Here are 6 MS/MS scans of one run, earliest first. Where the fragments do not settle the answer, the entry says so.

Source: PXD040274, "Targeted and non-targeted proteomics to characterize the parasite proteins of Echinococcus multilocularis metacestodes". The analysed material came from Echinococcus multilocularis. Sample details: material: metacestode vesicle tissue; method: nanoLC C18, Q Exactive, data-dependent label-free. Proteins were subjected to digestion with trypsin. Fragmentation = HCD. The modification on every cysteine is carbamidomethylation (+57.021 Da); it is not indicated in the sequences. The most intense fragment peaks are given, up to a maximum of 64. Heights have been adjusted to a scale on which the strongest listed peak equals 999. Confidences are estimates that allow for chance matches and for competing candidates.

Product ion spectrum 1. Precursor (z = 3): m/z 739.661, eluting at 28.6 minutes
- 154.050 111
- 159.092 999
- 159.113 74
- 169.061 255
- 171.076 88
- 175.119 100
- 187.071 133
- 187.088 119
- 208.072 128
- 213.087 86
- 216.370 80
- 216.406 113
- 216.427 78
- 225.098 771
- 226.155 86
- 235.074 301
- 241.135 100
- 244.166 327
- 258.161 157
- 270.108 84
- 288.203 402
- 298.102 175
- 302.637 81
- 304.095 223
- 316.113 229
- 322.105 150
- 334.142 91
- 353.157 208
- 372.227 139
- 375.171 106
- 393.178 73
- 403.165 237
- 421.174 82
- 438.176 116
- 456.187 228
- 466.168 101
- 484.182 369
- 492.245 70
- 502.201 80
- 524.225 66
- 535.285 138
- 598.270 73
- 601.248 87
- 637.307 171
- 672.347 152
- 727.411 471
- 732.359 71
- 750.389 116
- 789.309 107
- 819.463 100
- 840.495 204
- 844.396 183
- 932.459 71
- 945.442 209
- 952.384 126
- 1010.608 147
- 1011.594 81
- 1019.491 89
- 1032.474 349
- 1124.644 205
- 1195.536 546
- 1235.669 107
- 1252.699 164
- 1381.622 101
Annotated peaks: 159.092 (imm W); 169.061 (b2-H2O); 187.071 (b2); 226.155 (y2-H2O); 244.166 (y2); 298.102 (b3-H2O); 304.095 (internal SM[Oxidation]S-H2O); 316.113 (b3); 322.105 (internal SM[Oxidation]S); 334.142 (internal VSM[Oxidation]); 372.227 (y4); 421.174 (internal VSM[Oxidation]S); 484.182 (b4-H2O); 535.285 (y5); 598.270 (y11 2+); 672.347 (y6); 844.396 (y8); 945.442 (y9); 1032.474 (y10); 1195.536 (y11); 1381.622 (y13)
Proposed sequence: EGEWVSM[Oxidation]SVYSTGDHYGAPK isolated at M+1 (almost certain, 99%)
Calculated monoisotopic mass: 2214.9528 Da
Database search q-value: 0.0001
Protein match: Malate dehydrogenase, cytoplasmic (EmuJ_000417100, A0A068Y451)
Species: Echinococcus multilocularis
Measured neutral mass: 2215.961 Da (M+1 peak)
Order not fixed by the main ion series: E1-G2, W4-M7, S8-V9, G13-D14, G17-A18, P19-K20

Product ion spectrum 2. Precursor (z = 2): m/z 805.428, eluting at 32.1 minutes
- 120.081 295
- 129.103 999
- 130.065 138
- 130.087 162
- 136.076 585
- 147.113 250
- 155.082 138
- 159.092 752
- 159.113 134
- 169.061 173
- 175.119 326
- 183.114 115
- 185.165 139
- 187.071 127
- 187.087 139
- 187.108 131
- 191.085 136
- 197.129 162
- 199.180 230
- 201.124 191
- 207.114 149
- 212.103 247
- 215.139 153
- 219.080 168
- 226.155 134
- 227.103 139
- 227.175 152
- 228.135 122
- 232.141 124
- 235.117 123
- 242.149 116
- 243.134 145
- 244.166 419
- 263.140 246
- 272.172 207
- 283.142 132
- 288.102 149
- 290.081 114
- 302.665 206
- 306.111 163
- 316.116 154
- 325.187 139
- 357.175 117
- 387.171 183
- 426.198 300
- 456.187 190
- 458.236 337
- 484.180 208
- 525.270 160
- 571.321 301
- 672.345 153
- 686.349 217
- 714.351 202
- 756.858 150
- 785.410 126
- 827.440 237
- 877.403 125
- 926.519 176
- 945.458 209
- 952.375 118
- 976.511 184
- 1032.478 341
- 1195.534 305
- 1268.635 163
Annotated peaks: 175.119 (y1); 199.180 (a2); 227.175 (b2); 272.172 (y2); 714.351 (y6); 827.440 (y7); 926.519 (y8); 1268.635 (y11)
Proposed sequence: LINPNMVIANQEPR isolated at M+1 (about even, 55%) / LIN[Deamidated]PNMVIANQEPR (less likely, 25%)
A deamidated peptide is hard to tell from a heavier isotope of the unmodified one.
Measured neutral mass: 1608.841 Da (M+1 peak)

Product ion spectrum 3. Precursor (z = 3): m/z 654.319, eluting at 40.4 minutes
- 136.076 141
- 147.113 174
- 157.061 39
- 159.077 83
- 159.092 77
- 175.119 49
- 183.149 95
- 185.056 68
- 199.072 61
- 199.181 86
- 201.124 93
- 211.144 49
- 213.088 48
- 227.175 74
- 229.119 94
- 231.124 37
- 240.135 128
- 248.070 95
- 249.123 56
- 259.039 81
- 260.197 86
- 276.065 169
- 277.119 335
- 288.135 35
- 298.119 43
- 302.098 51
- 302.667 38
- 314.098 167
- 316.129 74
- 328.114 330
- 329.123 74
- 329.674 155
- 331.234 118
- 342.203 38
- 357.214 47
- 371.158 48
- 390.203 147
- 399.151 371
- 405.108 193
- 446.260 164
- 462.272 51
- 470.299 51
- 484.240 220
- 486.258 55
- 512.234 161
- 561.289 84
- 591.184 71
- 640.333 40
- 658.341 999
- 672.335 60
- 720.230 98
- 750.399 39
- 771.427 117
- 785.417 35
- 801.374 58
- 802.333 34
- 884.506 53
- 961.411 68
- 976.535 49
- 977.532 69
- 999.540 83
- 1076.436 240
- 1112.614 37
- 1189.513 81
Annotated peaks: 147.113 (y1); 159.092 (imm W); 183.149 (internal LP-CO); 199.181 (internal LL-CO); 201.124 (internal ID-CO); 211.144 (internal LP); 213.088 (internal PD); 227.175 (internal LL); 229.119 (internal ID); 248.070 (a2); 260.197 (y2); 276.065 (b2); 288.135 (internal EW-CO); 298.119 (internal EW-H2O); 302.098 (internal DDA); 316.129 (internal EW); 328.114 (internal PDD); 329.674 (y6 2+); 331.234 (y3); 342.203 (internal IDL); 357.214 (internal KID); 399.151 (internal PDDA); 405.108 (b3); 446.260 (y4); 470.299 (internal KIDL); 486.258 (internal EKID); 512.234 (internal PDDAL); 561.289 (y5); 591.184 (b4); 640.333 (y6-H2O); 658.341 (y6); 720.230 (b5); 771.427 (y7); 884.506 (y8); 961.411 (b7); 999.540 (y9); 1076.436 (b8); 1112.614 (y10); 1189.513 (b9)
Proposed sequence: DCEWEKIDLLPDDALK isolated at M+1 (almost certain, 99%)
Calculated monoisotopic mass: 1958.9295 Da
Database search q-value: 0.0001
Protein match: UTP--glucose-1-phosphate uridylyltransferase (EmuJ_000843500, A0A068Y7S5)
Species: Echinococcus multilocularis
Measured neutral mass: 1959.935 Da (M+1 peak)
Order not fixed by the main ion series: D1-C2

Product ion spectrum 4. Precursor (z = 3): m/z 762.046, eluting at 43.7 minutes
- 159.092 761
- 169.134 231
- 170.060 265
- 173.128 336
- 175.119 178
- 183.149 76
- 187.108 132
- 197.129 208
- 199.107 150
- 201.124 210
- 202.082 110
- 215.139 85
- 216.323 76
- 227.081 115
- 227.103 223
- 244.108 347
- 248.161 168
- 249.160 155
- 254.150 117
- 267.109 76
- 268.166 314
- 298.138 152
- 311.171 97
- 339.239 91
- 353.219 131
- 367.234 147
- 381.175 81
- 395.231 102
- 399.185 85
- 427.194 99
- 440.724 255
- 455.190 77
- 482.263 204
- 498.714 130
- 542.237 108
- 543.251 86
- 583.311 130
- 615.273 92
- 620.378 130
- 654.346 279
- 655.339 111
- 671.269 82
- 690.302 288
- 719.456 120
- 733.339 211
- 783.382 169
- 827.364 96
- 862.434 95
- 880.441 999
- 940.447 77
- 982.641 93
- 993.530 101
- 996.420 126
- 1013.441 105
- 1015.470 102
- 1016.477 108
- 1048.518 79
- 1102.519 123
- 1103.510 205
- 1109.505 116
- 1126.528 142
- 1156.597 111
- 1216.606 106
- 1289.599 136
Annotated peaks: 159.092 (imm W); 244.108 (b2); 248.161 (y2); 298.138 (internal PEA); 395.231 (y3); 399.185 (internal PEAT); 440.724 (y8 2+); 482.263 (y4); 543.251 (b5); 583.311 (y5); 654.346 (y6); 783.382 (y7); 862.434 (y8-H2O); 880.441 (y8); 993.530 (y9); 1013.441 (b9); 1048.518 (y19 2+); 1126.528 (b10); 1156.597 (y10); 1289.599 (b11)
Proposed sequence: WGVEAFGHEIYIPEATSFTK isolated at M+2 (almost certain, 99%)
Calculated monoisotopic mass: 2281.1055 Da
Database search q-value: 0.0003
Protein match: Rhotekin (EmuJ_001038900, A0A068YD21)
Species: Echinococcus multilocularis
Measured neutral mass: 2283.116 Da (M+2 peak)
Order not fixed by the main ion series: V3-A5, F6-E9, T19-K20

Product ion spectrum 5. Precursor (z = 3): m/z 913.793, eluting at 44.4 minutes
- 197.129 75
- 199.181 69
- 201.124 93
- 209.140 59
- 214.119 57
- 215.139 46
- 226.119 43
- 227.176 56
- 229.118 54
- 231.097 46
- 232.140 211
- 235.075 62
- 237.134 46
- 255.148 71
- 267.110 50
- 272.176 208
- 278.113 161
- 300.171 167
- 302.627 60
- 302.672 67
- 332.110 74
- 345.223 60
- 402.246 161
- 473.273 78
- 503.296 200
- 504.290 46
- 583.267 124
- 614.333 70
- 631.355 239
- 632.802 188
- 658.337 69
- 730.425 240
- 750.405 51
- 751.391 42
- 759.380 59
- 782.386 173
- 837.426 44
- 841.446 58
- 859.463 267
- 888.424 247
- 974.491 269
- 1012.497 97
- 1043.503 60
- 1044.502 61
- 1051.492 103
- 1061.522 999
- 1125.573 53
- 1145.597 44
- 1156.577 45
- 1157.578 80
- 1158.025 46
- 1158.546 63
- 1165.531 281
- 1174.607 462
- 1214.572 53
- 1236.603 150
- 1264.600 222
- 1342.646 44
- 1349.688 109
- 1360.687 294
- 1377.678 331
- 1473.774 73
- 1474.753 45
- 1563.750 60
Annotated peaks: 201.124 (internal IS); 214.119 (internal NV); 229.118 (internal EV); 231.097 (internal TE); 232.140 (y2); 272.176 (internal LW-CO); 278.113 (internal YN); 300.171 (internal LW); 332.110 (internal SDE); 345.223 (y3); 402.246 (y4); 503.296 (y5); 583.267 (b9 2+); 614.333 (y6-NH3); 631.355 (y6); 632.802 (b10 2+); 658.337 (b5); 730.425 (y7); 759.380 (b6); 782.386 (b12 2+); 841.446 (y8-H2O); 859.463 (y8); 888.424 (b7); 974.491 (y9); 1043.503 (y10-H2O); 1044.502 (y10-NH3); 1051.492 (b8); 1061.522 (y10); 1156.577 (y11-H2O); 1157.578 (y11-NH3); 1165.531 (b9); 1174.607 (y11); 1236.603 (a10); 1264.600 (b10); 1349.688 (a11); 1360.687 (y12); 1377.678 (b11); 1473.774 (y13); 1563.750 (b12)
Proposed sequence: VRELCTEYNVLWISDEVQTGLGR isolated at M+2 (almost certain, 99%)
Calculated monoisotopic mass: 2736.3541 Da
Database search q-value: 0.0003
Protein match: Ornithine aminotransferase (EmuJ_001032200, U6I0U1)
Species: Echinococcus multilocularis
Measured neutral mass: 2738.357 Da (M+2 peak)
Order not fixed by the main ion series: V1-C5, G22-R23

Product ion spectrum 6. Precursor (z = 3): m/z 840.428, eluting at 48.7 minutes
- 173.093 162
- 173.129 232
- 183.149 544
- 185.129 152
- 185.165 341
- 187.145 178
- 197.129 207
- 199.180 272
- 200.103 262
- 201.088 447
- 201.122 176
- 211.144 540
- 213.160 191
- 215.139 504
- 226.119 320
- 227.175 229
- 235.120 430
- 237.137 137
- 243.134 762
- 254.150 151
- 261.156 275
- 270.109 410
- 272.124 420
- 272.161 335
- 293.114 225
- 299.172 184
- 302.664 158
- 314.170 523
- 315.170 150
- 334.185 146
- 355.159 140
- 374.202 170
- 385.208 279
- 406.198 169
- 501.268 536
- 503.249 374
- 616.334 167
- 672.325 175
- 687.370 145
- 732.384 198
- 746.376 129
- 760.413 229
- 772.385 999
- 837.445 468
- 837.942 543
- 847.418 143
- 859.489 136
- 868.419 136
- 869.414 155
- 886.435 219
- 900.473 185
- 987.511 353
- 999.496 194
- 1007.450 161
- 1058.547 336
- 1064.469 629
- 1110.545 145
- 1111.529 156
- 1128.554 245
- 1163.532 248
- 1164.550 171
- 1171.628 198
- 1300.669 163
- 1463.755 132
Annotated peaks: 261.156 (y2); 315.170 (b4); 746.376 (y6); 847.418 (y7); 868.419 (b9-H2O); 869.414 (b9-NH3); 886.435 (b9); 999.496 (b10); 1007.450 (y8); 1064.469 (y9); 1110.545 (b11-H2O); 1111.529 (b11-NH3); 1128.554 (b11); 1163.532 (y10)
Proposed sequence: GVGTNENTIIEIIVGCTNEEINK isolated at M+2 (highly likely, 90%)
Calculated monoisotopic mass: 2516.2428 Da
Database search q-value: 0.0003
Protein match: Annexin (EmuJ_000193700, A0A087W0H7)
Species: Echinococcus multilocularis
Measured neutral mass: 2518.262 Da (M+2 peak)
Order not fixed by the main ion series: G1-T4, N5-I9, N18-I21, N22-K23